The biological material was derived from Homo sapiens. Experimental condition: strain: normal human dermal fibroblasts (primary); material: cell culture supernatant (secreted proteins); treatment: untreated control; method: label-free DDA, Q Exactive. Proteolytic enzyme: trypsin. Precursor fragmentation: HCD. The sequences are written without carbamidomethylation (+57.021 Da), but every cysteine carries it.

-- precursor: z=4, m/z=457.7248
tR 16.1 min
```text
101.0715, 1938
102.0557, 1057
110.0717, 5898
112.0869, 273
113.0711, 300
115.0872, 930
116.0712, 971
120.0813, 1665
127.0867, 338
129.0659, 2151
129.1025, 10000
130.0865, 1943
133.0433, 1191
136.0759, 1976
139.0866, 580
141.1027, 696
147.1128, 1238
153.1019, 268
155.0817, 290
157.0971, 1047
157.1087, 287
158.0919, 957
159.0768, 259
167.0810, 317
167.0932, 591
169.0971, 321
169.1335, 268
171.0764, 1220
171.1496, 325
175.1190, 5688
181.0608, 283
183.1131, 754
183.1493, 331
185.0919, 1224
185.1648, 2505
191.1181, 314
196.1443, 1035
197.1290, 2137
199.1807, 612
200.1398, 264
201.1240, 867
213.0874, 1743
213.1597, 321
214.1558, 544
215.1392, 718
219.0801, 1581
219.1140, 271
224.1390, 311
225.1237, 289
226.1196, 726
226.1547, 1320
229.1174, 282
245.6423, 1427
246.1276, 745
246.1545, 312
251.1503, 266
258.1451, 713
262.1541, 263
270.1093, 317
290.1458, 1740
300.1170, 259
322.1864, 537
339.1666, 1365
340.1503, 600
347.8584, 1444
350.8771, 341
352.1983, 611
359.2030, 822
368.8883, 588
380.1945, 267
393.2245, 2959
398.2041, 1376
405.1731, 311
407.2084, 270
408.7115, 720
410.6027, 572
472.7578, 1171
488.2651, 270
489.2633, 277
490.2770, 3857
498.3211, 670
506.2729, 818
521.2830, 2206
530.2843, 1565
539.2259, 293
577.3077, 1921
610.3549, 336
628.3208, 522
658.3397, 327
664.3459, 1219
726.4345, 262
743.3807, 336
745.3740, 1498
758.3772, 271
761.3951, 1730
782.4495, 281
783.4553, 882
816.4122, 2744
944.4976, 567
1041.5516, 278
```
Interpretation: QLDMSPDPKASQHFAR (prob. 99%)
Modified residues: none | Monoisotopic mass: 1826.8734 Da | Mass error: -1.8 ppm | Cleavages seen: 9 of 15 | Taxon: Homo sapiens | Neutral mass: 1826.870 Da | Residues whose order the peaks leave open: Q1-D7
Peak annotations: y1 +R = 175.1190, y2 +A = 246.1545, y3 +F = 393.2245, y4 +H = 530.2843, y5 +Q = 658.3397, y6 +S = 745.3740, y7 +A = 816.4122, y7^2 = 408.7115, y8 +K = 944.4976, y8^2 = 472.7578, y9 +P = 1041.5516, y9^2 = 521.2830, y9^3 = 347.8584, y1-18 = 157.1087, y1-17 = 158.0919, b2-18 = 224.1390, b2-17 = 225.1237, b3-18 = 339.1666, b3-17 = 340.1503, a1 = 101.0715, a2 = 214.1558, int. SPD = 300.1170, Imm-H = 110.0717, Imm-R-17 = 112.0869, Imm-F = 120.0813